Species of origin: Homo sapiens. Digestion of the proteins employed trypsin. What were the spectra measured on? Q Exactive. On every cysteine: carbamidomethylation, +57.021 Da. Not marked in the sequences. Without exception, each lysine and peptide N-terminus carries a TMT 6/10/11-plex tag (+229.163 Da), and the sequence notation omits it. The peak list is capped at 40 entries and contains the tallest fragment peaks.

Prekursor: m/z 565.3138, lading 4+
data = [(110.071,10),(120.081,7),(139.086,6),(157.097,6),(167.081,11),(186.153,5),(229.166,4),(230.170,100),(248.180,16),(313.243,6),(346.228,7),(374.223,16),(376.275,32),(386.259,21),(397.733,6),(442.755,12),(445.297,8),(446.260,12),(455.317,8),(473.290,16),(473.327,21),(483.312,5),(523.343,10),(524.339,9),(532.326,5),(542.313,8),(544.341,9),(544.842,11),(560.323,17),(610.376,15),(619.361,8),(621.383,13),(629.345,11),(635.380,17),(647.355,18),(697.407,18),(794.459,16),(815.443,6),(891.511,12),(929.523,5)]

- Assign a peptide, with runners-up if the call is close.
  GSVSSVS(ph)PKPPSSFK 0.98

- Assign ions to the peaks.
  120.081: imm. F, 230.170: tag ion, 346.228: a2, 374.223: b2, 376.275: y1, 397.733: y5^2, 445.297: a3, 446.260: y6^2, 455.317: PK internal, 473.290: b3, 523.343: y2, 532.326: a4, 542.313: b4-H2O, 560.323: b4, 610.376: y3, 619.361: a5, 629.345: b5-H2O, 635.380: b9-H3PO4^2, 647.355: b5, 697.407: y4, 794.459: y5, 815.443: b7-H3PO4, 891.511: y6

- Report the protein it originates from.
  Denticleless protein homolog (DTL, Q9NZJ0), residues 484 to 498.

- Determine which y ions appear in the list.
  y1, y2, y3, y4, y5 and y6.

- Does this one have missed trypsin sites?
  No missed cleavages.